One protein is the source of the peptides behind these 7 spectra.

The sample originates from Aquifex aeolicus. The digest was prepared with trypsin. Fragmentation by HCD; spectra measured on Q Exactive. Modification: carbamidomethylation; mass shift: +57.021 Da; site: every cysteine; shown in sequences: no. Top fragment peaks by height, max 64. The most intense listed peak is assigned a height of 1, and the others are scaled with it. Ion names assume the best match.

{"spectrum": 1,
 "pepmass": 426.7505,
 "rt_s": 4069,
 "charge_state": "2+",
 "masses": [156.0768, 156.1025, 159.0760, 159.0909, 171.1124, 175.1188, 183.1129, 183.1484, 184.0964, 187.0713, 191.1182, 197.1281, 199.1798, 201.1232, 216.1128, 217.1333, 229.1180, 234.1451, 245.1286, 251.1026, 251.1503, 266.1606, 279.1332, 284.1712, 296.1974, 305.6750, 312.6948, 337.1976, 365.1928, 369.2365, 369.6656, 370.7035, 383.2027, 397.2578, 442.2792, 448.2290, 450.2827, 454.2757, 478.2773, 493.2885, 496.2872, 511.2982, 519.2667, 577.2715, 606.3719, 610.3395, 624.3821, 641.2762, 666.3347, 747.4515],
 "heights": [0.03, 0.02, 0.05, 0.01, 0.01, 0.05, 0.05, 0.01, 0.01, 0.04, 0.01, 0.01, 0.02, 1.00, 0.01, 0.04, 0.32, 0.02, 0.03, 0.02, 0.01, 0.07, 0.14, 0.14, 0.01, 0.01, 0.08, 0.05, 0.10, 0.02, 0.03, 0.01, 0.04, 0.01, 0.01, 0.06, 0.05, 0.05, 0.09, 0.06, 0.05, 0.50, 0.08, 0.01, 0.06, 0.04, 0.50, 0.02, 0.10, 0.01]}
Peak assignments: int. LG at 171.1124, a2 at 201.1232, b2 at 229.1180, int. LH at 251.1503, y2-18 at 266.1606, y2 at 284.1712, y6^2 at 312.6948, int. GGLH at 365.1928, y7^2 at 369.2365, y3 at 397.2578, y4 at 454.2757, y5 at 511.2982, y6 at 624.3821
Sequences that fit: {"DLLGGLHK": "very high"}

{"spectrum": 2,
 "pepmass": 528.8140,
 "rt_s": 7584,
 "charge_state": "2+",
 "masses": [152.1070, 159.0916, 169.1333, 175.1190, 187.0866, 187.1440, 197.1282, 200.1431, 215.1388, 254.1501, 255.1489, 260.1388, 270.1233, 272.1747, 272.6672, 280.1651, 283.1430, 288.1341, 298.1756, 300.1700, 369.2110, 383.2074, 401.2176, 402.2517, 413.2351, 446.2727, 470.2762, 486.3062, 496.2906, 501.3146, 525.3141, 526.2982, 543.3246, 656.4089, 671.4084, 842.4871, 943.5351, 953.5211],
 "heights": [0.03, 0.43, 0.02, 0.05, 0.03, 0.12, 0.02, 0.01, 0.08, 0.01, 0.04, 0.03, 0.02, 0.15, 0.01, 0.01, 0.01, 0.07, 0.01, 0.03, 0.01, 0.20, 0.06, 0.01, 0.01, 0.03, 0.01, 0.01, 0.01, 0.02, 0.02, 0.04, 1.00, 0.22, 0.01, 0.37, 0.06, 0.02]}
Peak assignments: imm. W at 159.0916, y1 at 175.1190, a2 at 187.1440, b2-18 at 197.1282, b2 at 215.1388, int. TW-28 at 260.1388, int. TW-18 at 270.1233, int. WL-28 at 272.1747, int. LPS-18 at 280.1651, int. TW at 288.1341, int. LPS at 298.1756, int. WL at 300.1700, int. PSLA at 369.2110, b3-18 at 383.2074, b3 at 401.2176, y7-17^2 at 413.2351, y4 at 446.2727, b4-18 at 496.2906, y5-18 at 525.3141, y5-17 at 526.2982, y5 at 543.3246, y6 at 656.4089, y7 at 842.4871, y8 at 943.5351
Sequences that fit: {"LTWLPSLAR": "very high"}

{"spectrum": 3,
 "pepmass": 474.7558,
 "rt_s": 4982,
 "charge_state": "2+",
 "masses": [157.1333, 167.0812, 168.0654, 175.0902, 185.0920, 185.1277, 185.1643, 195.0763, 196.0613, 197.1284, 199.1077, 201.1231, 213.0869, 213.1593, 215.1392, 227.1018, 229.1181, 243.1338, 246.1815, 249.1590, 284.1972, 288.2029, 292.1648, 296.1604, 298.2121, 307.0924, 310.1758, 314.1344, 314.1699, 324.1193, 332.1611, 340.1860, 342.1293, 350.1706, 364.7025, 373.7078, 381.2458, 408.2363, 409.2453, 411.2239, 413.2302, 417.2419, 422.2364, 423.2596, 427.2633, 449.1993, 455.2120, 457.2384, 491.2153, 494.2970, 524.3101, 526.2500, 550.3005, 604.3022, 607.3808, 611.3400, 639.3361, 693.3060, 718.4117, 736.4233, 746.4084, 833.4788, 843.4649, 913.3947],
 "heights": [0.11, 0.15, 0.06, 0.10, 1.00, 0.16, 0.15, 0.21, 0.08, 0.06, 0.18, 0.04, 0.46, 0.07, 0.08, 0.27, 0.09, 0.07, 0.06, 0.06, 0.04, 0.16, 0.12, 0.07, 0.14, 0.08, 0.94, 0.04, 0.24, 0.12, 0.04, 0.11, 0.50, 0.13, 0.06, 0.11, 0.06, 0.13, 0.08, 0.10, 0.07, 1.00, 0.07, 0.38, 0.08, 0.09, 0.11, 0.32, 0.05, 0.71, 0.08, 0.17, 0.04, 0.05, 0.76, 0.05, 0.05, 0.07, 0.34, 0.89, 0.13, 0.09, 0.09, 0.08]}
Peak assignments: int. LA-28 at 157.1333, a2 at 185.0920, int. LA at 185.1277, b2-18 at 195.0763, int. PE-28 at 199.1077, b2 at 213.0869, int. EL-28 at 215.1392, int. PE at 227.1018, int. EL at 243.1338, y2-18 at 292.1648, int. ELA-18 at 296.1604, int. LAL at 298.2121, y2 at 310.1758, a3 at 314.1344, int. ELA at 314.1699, b3-18 at 324.1193, int. PEL at 340.1860, b3 at 342.1293, y7-18^2 at 408.2363, int. PELA at 411.2239, y7^2 at 417.2419, y3 at 423.2596, b4 at 455.2120, y4 at 494.2970, int. PELAL at 524.3101, b5 at 526.2500, y5 at 607.3808, a6 at 611.3400, b6 at 639.3361, y6-18 at 718.4117, y6 at 736.4233, y7 at 833.4788
Sequences that fit: {"DPELALYK": "very high"}

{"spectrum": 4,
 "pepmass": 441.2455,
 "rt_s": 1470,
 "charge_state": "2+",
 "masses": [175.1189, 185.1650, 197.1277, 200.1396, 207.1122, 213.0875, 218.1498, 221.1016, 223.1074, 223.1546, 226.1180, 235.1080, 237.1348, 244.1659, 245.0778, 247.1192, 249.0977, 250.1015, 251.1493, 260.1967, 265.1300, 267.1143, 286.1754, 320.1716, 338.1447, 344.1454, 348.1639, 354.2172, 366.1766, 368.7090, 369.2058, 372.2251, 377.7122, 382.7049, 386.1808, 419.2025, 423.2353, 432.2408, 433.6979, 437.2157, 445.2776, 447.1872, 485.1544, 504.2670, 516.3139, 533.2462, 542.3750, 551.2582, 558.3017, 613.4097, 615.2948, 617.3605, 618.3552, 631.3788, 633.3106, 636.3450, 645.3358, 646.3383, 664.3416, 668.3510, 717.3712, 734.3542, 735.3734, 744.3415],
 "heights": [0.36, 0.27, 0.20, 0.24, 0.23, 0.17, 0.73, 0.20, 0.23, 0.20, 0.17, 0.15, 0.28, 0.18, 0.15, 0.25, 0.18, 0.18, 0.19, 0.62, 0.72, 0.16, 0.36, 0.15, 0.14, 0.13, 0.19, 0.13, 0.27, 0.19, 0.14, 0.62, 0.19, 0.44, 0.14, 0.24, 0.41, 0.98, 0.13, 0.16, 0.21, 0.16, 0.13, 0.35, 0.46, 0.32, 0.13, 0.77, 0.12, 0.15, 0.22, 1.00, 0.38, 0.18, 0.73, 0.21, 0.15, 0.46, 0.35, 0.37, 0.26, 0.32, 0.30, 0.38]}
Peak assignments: y2-18 at 200.1396, y2 at 218.1498, a2 at 237.1348, b2-18 at 247.1192, b2 at 265.1300, b3-18 at 348.1639, b3 at 366.1766, y8-18^2 at 368.7090, y8-17^2 at 369.2058, y8^2 at 377.7122, b4-18 at 419.2025, prec-18^2 at 432.2408, b4 at 437.2157, y5 at 445.2776, y6 at 516.3139, b6-18 at 533.2462, b6 at 551.2582, y7 at 617.3605, a7 at 636.3450, b7-18 at 646.3383, b7 at 664.3416, b8-18 at 717.3712, b8 at 735.3734
Sequences that fit: {"[Formyl]-VHTAGGIAK": "high"}

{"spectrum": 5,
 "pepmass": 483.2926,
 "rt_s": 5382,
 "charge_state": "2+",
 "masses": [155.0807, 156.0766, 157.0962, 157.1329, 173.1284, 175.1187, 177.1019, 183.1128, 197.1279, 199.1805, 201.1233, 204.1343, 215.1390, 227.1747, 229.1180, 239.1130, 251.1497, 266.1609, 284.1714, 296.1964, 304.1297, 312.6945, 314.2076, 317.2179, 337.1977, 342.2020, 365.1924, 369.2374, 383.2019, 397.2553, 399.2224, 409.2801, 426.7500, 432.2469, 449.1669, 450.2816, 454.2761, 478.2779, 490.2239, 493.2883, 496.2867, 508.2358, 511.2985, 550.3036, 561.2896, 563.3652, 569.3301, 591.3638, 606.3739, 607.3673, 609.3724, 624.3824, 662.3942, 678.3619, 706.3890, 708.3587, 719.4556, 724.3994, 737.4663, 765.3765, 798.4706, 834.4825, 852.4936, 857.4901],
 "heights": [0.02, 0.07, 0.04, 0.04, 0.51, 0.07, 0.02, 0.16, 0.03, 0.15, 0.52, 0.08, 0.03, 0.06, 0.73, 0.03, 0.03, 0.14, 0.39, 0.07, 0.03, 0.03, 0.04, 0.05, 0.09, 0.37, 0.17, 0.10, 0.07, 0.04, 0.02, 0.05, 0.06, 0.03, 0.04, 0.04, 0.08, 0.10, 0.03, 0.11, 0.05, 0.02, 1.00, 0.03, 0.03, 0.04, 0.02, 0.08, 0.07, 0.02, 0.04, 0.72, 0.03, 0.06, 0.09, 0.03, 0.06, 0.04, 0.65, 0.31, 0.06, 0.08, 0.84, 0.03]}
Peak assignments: int. LL-28 at 199.1805, a2 at 201.1233, int. LL at 227.1747, b2 at 229.1180, int. LH at 251.1497, y2-18 at 266.1609, y2 at 284.1714, y6^2 at 312.6945, a3 at 314.2076, b3 at 342.2020, int. GGLH at 365.1924, y7^2 at 369.2374, y3 at 397.2553, int. DLLG at 399.2224, y8^2 at 426.7500, y4 at 454.2761, y5 at 511.2985, b6 at 569.3301, y6 at 624.3824, y7 at 737.4663, y8-18 at 834.4825, y8 at 852.4936
Sequences that fit: {"IDLLGGLHK": "very high"}

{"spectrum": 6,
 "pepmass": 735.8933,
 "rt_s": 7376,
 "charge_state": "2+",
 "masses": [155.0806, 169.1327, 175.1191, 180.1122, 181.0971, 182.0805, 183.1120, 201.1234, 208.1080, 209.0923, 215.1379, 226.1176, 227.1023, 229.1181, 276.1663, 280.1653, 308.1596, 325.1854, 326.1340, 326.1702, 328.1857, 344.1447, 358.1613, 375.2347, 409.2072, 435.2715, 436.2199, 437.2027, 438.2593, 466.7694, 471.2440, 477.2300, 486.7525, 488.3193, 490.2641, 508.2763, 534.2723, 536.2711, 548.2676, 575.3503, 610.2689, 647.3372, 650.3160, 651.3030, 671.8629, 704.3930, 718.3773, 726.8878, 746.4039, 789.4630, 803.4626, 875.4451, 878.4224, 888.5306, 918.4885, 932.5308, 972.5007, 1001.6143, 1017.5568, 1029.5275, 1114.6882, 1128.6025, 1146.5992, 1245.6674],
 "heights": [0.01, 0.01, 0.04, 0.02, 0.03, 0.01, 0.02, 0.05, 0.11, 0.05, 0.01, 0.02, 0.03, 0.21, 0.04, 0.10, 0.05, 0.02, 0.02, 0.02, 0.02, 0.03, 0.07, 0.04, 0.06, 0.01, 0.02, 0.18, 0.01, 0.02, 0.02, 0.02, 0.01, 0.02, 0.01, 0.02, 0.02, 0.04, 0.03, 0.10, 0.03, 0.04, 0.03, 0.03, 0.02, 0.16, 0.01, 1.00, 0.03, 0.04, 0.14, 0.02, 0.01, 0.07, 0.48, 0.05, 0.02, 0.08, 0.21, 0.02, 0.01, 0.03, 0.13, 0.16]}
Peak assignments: y1 at 175.1191, int. SL-18 at 183.1120, int. SL at 201.1234, b2-18 at 208.1080, b2-17 at 209.0923, b2 at 226.1176, int. VE at 229.1181, y2 at 276.1663, b3-17 at 308.1596, b3 at 325.1854, int. EVD-18 at 326.1340, int. PVE at 326.1702, int. VEV at 328.1857, int. EVD at 344.1447, y3 at 375.2347, b4-18 at 436.2199, b4-17 at 437.2027, y4 at 488.3193, b5-17 at 536.2711, y5 at 575.3503, b6-18 at 650.3160, b6-17 at 651.3030, y12^2 at 671.8629, y6 at 704.3930, prec-18^2 at 726.8878, y7 at 803.4626, b8-18 at 878.4224, y8 at 918.4885, y9 at 1017.5568, y10 at 1146.5992, y11 at 1245.6674
Sequences that fit: {"QPVEVDVESLVTR": "very high"}

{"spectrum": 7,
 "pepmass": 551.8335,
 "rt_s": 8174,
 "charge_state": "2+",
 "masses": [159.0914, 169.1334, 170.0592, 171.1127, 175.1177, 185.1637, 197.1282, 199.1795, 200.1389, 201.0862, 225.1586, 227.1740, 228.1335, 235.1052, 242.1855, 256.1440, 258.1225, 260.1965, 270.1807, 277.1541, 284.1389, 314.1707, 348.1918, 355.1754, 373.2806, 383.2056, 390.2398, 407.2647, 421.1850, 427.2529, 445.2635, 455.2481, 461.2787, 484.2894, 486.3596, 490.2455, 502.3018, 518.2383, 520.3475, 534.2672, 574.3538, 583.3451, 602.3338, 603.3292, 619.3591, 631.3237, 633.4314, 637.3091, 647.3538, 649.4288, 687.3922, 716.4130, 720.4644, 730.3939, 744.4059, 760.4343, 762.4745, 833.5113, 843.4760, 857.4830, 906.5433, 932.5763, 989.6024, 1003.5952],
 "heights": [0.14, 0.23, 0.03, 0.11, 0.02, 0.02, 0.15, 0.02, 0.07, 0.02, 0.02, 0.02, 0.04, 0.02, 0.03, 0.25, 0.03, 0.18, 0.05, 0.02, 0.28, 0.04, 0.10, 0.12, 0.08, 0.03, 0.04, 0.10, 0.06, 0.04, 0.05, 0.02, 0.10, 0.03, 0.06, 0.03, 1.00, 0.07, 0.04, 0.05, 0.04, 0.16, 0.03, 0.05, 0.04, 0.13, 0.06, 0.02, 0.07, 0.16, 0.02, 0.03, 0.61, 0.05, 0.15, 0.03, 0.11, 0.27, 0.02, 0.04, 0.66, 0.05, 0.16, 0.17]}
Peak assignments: imm. W at 159.0914, a2 at 169.1334, b2 at 197.1282, int. LL-28 at 199.1795, int. LL at 227.1740, int. AY at 235.1052, y2-18 at 242.1855, int. PW-28 at 256.1440, int. WA at 258.1225, y2 at 260.1965, int. YL at 277.1541, int. PW at 284.1389, int. AYL at 348.1918, int. PWA at 355.1754, y3 at 373.2806, b3 at 383.2056, int. YLL at 390.2398, int. WAY at 421.1850, y7-17^2 at 445.2635, int. AYLL at 461.2787, y4 at 486.3596, y8^2 at 502.3018, int. PWAY at 518.2383, int. WAYL at 534.2672, int. PWAYL at 631.3237, y5 at 649.4288, y6 at 720.4644, b6 at 730.3939, int. PWAYLL at 744.4059, b7 at 843.4760, y7 at 906.5433, y8 at 1003.5952
Sequences that fit: {"VPWAYLLLK": "high"}

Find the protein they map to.
Bacterio-opsin activator (aq_2056, O67839).

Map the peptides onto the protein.
QPVEVDVESLVTR (6-18), IDLLGGLHK (24-32), DLLGGLHK (25-32), LTWLPSLAR (39-47), DPELALYK (83-90), VHTAGGIAK (107-115), VPWAYLLLK (143-151).

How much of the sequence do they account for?
Residues covered: 57; residues in the protein: 211; coverage: 27%.